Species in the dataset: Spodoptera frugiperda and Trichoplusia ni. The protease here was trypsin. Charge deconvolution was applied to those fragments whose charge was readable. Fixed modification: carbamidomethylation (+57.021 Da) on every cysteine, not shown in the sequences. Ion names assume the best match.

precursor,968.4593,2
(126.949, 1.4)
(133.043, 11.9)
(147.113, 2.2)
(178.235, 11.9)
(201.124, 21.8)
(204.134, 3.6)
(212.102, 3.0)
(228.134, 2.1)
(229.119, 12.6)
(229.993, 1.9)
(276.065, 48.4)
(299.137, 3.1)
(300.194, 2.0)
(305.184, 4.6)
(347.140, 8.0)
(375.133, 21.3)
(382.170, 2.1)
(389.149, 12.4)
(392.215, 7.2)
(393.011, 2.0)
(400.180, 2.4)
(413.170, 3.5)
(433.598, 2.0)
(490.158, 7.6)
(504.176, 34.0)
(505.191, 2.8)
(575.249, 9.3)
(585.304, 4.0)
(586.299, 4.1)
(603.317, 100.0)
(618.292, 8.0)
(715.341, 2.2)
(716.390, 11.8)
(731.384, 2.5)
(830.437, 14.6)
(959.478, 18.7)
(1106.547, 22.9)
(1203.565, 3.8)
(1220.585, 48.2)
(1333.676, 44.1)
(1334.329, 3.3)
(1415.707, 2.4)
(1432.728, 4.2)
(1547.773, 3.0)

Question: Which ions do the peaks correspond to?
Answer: 147.113 y1 +K, 204.134 y2 +G, 305.184 y3 +T, 392.215 y4 +S, 716.390 y7 +LPN, 830.437 y8 +N, 959.478 y9 +E, 1106.547 y10 +F, 1220.585 y11 +N, 1333.676 y12 +I, 1547.773 y14 +DV, 229.119 b2 +DI, 389.149 b3 +C, 504.176 b4 +D, 585.304 y6-H2O, 1203.565 y11-NH3, 1415.707 y13-NH3, 201.124 a2, 212.102 int(PN), 228.134 int(IN), 276.065 int(CD), 299.137 int(PNS), 375.133 int(CDV), 400.180 int(PNST), 133.043 imm(C(cam))

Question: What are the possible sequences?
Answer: DICDVINFENLPNSTGK (near certain, 99%)

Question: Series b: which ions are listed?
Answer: b2, b3 and b4.